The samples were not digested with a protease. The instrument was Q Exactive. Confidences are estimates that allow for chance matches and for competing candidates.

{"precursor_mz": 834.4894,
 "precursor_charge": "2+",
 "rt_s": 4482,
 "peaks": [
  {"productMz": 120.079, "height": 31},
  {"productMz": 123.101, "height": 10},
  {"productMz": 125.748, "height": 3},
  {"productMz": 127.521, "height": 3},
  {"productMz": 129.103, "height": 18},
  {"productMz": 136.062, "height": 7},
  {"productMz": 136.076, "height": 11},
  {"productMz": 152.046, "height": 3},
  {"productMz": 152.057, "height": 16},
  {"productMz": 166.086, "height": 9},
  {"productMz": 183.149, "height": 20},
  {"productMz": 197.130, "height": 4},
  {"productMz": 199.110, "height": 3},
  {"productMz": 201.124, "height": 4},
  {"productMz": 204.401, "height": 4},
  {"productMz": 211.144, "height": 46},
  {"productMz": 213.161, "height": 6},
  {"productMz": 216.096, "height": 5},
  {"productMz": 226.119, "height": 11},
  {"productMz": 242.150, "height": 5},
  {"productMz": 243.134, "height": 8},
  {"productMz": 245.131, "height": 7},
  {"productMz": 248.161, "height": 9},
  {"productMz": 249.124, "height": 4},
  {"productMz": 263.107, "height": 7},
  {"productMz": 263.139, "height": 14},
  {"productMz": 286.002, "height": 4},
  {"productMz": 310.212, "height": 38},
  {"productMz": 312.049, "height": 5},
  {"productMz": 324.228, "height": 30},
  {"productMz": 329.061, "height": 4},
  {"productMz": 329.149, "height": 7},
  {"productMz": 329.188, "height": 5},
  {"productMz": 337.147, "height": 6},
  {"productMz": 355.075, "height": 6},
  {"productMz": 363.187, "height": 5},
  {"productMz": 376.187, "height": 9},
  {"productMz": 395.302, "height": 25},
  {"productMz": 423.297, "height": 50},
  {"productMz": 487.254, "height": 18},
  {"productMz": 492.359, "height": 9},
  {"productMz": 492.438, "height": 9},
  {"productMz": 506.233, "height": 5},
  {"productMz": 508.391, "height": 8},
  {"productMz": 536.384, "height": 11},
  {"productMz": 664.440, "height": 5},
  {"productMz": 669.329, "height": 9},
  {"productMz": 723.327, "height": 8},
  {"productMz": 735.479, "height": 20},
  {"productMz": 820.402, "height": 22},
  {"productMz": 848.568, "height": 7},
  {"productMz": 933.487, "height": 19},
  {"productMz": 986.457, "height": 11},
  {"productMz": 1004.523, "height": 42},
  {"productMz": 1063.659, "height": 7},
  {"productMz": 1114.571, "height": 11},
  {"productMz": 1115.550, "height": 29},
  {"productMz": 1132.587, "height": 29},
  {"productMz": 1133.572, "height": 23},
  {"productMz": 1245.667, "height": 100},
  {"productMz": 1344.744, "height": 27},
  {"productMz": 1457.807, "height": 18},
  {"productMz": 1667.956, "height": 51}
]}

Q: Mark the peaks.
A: y2 +KT at 248.16, y3 +D at 363.19, y7 at 820.40, y8 +L at 933.49, y9 +A at 1004.52, y10 +Q at 1132.59, y11 +I at 1245.67, y12 +V at 1344.74, y13 +L at 1457.81, b2 +LP at 211.14, b3 +L at 324.23, b4 +V at 423.30, b5 +I at 536.38, b6 +Q at 664.44, b7 +A at 735.48, b8 +L at 848.57, b10 +TN at 1063.66, y10-H2O at 1114.57, y10-NH3 at 1115.55, a2 at 183.15, a4 at 395.30, precursor at 1667.96, int(LV) at 213.16, int(TN) at 216.10, int(IQ) at 242.15, int(IE) at 243.13, int(PLV) at 310.21

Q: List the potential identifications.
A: LPLVIQALTNIEDKT (0.99)

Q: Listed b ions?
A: b2, b3, b4, b5, b6, b7, b8 and b10.